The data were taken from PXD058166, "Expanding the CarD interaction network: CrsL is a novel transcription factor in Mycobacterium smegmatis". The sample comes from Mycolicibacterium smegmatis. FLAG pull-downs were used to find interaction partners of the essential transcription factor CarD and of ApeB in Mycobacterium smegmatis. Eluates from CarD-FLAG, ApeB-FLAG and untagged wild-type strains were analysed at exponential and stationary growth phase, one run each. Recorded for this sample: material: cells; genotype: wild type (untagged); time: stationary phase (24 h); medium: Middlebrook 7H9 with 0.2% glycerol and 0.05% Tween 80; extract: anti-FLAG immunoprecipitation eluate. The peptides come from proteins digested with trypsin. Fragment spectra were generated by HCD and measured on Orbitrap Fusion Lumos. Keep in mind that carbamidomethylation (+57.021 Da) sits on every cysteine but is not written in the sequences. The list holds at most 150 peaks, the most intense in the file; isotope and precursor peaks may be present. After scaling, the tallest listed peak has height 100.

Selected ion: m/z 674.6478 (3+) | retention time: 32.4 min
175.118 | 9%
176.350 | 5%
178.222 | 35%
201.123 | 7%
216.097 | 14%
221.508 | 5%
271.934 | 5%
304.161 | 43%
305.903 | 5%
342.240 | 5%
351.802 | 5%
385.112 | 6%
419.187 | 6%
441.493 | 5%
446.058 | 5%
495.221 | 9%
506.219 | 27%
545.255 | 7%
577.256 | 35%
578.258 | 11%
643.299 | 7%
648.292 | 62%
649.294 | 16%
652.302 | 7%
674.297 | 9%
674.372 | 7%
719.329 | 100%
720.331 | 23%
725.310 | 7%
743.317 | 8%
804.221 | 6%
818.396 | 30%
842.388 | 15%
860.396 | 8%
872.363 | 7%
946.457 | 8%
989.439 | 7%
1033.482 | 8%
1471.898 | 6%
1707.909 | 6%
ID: VTTNEESVESQVAAASDER
P(correct): 99%
Molecular formula: C80H132N24O37; Calculated monoisotopic mass: 2020.9185 Da; Mass error: +1.5 ppm; Cleavages seen: 13 of 18; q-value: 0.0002; From protein: Conserved membrane protein (MSMEI_0310, I7G1K3); Position in protein: 293-311; Organism: Mycolicibacterium smegmatis; Order not fixed by the main ion series: V1-T2, T3-E5, E6-V8
Labelled peaks:
y1 175.12
b2 201.12
int(TN) 216.10
y2 304.16
y3 419.19
y4 506.22
b5 545.26
y5 577.26
y5 13C 578.26
y6 648.29
y6 13C 649.29
y7 719.33
y7 13C 720.33
b7-H2O 743.32
y8 818.40
b8-H2O 842.39
b8 860.40
y9 946.46
b9 989.44
y10 1033.48